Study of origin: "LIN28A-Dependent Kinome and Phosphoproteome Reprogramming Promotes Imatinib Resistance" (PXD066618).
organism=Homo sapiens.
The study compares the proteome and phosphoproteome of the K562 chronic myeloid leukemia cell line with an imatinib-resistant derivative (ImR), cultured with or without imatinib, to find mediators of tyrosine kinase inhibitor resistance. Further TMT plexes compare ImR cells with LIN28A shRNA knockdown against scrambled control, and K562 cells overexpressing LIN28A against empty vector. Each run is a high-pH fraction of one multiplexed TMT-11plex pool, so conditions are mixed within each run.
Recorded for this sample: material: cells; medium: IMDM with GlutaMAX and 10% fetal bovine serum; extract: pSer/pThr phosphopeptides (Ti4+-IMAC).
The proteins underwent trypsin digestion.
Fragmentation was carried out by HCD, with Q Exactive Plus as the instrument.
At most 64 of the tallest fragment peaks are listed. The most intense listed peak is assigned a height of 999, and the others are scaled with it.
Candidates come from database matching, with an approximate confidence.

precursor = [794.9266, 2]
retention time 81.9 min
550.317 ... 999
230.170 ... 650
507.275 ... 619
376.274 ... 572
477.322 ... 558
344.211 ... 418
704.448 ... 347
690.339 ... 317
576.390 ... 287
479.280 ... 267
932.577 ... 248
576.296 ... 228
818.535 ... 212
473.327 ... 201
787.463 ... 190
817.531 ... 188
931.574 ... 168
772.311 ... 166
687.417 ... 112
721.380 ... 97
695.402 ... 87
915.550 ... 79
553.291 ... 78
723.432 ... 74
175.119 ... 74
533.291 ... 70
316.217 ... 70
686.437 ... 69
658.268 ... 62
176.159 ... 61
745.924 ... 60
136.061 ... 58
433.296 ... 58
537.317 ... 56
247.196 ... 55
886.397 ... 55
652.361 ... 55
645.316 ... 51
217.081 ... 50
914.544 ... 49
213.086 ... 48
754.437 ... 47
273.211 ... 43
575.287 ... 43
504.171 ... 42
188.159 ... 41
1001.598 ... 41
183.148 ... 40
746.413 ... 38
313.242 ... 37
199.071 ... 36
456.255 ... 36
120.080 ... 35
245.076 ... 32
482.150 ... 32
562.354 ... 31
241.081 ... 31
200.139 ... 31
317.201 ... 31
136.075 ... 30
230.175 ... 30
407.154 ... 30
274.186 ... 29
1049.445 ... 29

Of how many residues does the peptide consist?
9 amino acid residues.

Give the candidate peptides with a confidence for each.
* [TMT6plex]-NYC[Trioxidation]NIQVTK[TMT6plex]	90%

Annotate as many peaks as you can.
376.274: y1 +K[TMT6plex]
477.322: y2 +T
576.390: y3 +V
704.448: y4 +Q
817.531: y5 +I
931.574: y6 +N
344.211: b1 +[TMT6plex]-N
507.275: b2 +Y
658.268: b3 +C[Trioxidation]
772.311: b4 +N
686.437: y4-H2O
687.417: y4-NH3
914.544: y6-NH3
316.217: a1
479.280: a2
136.075: imm. Y
230.170: whole tag

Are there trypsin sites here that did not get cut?
It has none.

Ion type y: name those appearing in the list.
y1, y2, y3, y4, y5 and y6.

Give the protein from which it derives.
Coatomer subunit delta (ARCN1, P48444), residues 477 to 485.